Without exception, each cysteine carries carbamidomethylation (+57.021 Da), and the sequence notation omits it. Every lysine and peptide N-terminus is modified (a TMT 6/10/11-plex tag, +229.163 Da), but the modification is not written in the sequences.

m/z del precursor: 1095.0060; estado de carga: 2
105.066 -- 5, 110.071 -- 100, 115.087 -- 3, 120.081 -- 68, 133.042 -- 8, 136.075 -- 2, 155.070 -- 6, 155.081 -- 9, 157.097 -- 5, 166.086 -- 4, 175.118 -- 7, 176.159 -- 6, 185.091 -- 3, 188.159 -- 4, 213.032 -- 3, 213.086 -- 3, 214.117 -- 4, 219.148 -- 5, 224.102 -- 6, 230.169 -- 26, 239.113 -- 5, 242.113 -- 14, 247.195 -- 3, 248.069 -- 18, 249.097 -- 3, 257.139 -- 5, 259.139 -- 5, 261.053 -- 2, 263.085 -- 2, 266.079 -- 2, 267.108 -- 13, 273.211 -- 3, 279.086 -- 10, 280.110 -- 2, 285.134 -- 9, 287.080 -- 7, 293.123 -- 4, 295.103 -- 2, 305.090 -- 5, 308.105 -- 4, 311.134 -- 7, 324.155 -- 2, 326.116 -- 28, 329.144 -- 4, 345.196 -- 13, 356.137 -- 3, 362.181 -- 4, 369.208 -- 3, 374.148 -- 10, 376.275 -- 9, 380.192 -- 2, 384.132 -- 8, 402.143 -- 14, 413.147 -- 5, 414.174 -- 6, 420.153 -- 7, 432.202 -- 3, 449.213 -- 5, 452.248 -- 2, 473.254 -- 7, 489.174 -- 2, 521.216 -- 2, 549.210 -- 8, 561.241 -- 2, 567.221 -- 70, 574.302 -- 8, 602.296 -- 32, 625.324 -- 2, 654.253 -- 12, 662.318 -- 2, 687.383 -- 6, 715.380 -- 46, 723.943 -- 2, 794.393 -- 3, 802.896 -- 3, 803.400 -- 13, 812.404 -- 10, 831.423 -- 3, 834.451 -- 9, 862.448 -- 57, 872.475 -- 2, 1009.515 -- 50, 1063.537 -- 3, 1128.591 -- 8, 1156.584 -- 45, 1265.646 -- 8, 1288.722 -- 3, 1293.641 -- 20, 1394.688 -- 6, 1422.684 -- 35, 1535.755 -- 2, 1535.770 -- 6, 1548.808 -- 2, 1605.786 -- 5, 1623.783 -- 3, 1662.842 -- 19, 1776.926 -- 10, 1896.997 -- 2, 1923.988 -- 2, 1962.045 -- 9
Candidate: DQELFFFHELSPGSCF (0.90)
Modifications: only the fixed ones
Monoisotopic mass: 2188.0138 Da
Bond coverage: 14 of 15
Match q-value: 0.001
Neutral mass: 2187.997 Da
Peptide ends: one end was not made by the enzyme
Order taken from the database: P12-G13
Labelled peaks: 110.071 = immonium H; 120.081 = immonium F; 133.042 = immonium C(cam); 155.081 = int. PG; 157.097 = int. SP-CO; 166.086 = y1; 185.091 = int. SP; 224.102 = int. SPG-H2O; 230.169 = intact tag; 239.113 = int. HE-CO; 242.113 = int. SPG; 248.069 = int. SC; 249.097 = int. HE-H2O; 257.139 = int. FH-CO; 267.108 = int. HE; 285.134 = int. FH; 287.080 = int. GSC-H2O; 305.090 = int. GSC; 308.105 = y2-H2O; 326.116 = y2; 329.144 = int. SPGS; 345.196 = b1; 362.181 = int. HEL-H2O; 380.192 = int. HEL; 402.143 = int. PGSC; 413.147 = y3; 414.174 = int. FHE; 432.202 = int. FFH; 473.254 = b2; 549.210 = y5-H2O; 561.241 = int. FFHE; 567.221 = y5; 574.302 = a3; 602.296 = b3; 654.253 = y6; 687.383 = a4; 715.380 = b4; 802.896 = b11-H2O²⁺; 834.451 = a5; 862.448 = b5; 1009.515 = b6; 1128.591 = a7; 1156.584 = b7; 1265.646 = a8; 1293.641 = b8; 1394.688 = a9; 1422.684 = b9; 1535.770 = b10; 1605.786 = b11-NH3

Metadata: Sample organism: Nematostella vectensis. Sample conditions: material: decellularized mesoglea (extracellular matrix). Protease used: trypsin. Which instrument? Q Exactive.